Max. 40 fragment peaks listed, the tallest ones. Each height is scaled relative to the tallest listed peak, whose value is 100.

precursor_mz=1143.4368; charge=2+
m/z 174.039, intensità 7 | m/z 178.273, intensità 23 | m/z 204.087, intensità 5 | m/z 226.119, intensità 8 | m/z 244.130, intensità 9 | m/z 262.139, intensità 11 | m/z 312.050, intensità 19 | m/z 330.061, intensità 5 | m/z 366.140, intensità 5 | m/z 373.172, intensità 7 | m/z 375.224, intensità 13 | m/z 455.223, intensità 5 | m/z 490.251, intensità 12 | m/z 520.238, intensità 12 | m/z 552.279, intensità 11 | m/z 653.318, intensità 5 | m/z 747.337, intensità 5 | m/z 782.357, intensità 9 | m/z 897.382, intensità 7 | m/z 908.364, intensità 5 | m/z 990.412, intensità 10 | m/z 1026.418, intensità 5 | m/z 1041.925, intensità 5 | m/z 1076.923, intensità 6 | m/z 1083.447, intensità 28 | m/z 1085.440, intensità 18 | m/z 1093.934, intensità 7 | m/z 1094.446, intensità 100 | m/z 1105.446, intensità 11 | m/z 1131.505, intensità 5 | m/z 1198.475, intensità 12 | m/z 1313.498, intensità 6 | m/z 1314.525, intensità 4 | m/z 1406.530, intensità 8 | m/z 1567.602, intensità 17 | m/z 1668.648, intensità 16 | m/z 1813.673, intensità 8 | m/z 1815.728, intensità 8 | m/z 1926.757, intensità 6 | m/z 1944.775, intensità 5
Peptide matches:
1. DKEFTGS[Phospho]QDDGEDEYDLDK, strong, 85%
2. DKEFT[Phospho]GSQDDGEDEYDLDK, very weak, 10%
Modified residues: phosphorylation on S7
Formula: C91H133N22O45P
Calculated monoisotopic mass: 2284.8533 Da
Precursor mass error: +2.5 ppm
Share of listed intensity explained: 74%
Bonds covered: 13 of 18
Fragment assignments (top candidate): b2-H2O (226.12) | b2 (244.13) | y2 (262.14) | b3 (373.17) | y3 (375.22) | y4 (490.25) | b4 (520.24) | y5 (653.32) | b7-H3PO4 (747.34) | y6 (782.36) | y7 (897.38) | y16-H3PO4++ (908.36) | b9-H3PO4 (990.41) | y8 (1026.42) | y18-H2O++ (1076.92) | y9 (1083.45) | p-H3PO4++ (1094.45) | b10-H3PO4 (1105.45) | y10 (1198.48) | y11 (1313.50) | b13-H3PO4 (1406.53) | y14-H3PO4 (1567.60) | y15-H3PO4 (1668.65) | b16-H3PO4 (1813.67) | y16-H3PO4 (1815.73) | b17-H3PO4 (1926.76) | y17-H3PO4 (1944.78)

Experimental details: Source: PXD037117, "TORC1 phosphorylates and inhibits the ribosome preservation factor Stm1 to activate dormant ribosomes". The study covers Saccharomyces cerevisiae and Homo sapiens. Experimental condition: extract: phosphopeptides (Fe(III)-IMAC enrichment). Instrument = Orbitrap Fusion Lumos.